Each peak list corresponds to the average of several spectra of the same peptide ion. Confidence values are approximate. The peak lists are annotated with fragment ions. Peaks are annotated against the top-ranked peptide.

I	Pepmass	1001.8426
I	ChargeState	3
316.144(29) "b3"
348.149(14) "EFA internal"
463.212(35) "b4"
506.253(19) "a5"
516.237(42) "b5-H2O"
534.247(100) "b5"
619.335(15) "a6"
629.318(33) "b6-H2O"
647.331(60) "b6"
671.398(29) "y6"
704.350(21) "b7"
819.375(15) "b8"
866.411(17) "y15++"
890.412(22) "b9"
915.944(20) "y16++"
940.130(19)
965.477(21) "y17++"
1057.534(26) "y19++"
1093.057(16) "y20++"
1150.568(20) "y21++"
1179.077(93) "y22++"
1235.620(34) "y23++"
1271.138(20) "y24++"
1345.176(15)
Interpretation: SVEFAIGDALAVVTTDNFMDHVPTVQVK
Probability correct: 90%
Molecular formula: C134H211N33O43S
Monoisotopic mass: 3002.5059 Da
Order not fixed by the main ion series: S1-E3, L10-A11, T14-V22, P23-K28

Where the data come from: Organism: Zea mays. The technique used to fragment the peptides was CID.